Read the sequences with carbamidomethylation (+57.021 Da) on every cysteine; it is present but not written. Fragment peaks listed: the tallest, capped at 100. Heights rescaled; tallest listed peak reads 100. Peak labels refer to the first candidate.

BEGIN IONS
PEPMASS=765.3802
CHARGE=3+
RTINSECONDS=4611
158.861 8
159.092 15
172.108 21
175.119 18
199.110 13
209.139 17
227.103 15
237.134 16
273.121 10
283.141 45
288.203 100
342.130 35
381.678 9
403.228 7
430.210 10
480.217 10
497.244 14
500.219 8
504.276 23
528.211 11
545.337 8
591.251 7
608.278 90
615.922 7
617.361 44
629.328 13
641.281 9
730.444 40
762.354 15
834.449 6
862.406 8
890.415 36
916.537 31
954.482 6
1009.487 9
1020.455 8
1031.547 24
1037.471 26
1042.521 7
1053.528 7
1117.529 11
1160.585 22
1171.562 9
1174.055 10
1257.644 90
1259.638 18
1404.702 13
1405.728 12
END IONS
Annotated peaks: 175.119 y1 | 288.203 y2 | 403.228 y3 | 504.276 y4 | 617.361 y5 | 730.444 y6 | 916.537 y7 | 1031.547 y8 | 1160.585 y9 | 1257.644 y10 | 629.328 y10++ | 1404.702 y11 | 237.134 b2 | 480.217 b4 | 608.278 b5 | 762.354 b7 | 381.678 b7++ | 890.415 b8 | 1037.471 b9 | 591.251 b5-NH3 | 1020.455 b9-NH3 | 209.139 a2 | 1009.487 a9 | 227.103 internal-PE | 283.141 internal-QPG | 342.130 internal-PED | 430.210 internal-PGQF | 528.211 internal-PEDW | 159.092 immonium W
Sequence: HVDQQPGQFPEDWLITDIR
Confidence: confident
Error: +2.6 ppm
Share of listed intensity explained: 81%
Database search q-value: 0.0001
Protein's organism: Aspergillus brasiliensis
Stretches of unproven order: H1-V2, D3-Q4, P6-G7

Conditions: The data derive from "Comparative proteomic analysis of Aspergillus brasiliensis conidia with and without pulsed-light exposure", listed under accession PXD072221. The sample comes from Aspergillus brasiliensis CBS 101740. Sample details: strain: CBS 101740; material: conidia; treatment: pulsed light; dose: 1.24 J/cm2. Proteolysis was carried out with trypsin. Acquisition instrument: Q Exactive HF.